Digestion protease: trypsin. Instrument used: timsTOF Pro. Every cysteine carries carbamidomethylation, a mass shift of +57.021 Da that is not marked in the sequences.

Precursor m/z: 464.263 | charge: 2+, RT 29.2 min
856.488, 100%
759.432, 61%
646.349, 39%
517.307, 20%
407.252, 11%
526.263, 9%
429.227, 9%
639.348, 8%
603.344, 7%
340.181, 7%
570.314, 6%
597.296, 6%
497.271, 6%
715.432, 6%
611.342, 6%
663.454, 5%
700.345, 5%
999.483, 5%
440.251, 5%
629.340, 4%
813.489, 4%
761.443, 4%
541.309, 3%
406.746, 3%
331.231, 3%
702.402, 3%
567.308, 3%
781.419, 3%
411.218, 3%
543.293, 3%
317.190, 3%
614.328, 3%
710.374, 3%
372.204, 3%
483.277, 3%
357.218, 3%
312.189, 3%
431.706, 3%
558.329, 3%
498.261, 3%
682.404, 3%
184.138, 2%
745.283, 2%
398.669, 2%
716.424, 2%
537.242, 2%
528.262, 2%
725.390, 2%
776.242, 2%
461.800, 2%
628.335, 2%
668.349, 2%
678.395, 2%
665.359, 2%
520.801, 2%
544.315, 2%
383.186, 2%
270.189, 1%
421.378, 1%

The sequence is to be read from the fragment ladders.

Neutral precursor mass: 926.511 Da, from m/z 464.263 at charge 2+.

The y ions, taken from the C-terminus, build up from water plus a proton (19.018):
y(n) 331.231: +312.213 = maybe R + R
y(n) 517.307: +186.076 = W
y(n) 646.349: +129.042 = E
y(n) 759.432: +113.083 = L/I
y(n) 856.488: +97.056 = P
Delta (MH+ - last y): 71.03 = A

From the N-terminus, the b series, with one proton (1.007) as its origin:
b(n) 411.218: +410.211 = a gap, left open
b(n) 597.296: +186.078 = W
b(n) 710.374: +113.078 = L/I
b(n) 781.419: +71.045 = A
Last b -> MH+ - H2O (whole peptide): 128.09 = K

matched_peptide = APLEWLAK; calculated_mass = 926.523 Da. Telling L from I takes more than these masses.

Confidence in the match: 99%
Interpreted peaks:
y3: 331.231
int. PLE: 340.181
b4: 411.218
y4: 517.307
int. PLEW: 526.263
b5: 597.296
y5-18: 628.335
int. PLEWL: 639.348
y5: 646.349
b6: 710.374
y6: 759.432
b7: 781.419
y7: 856.488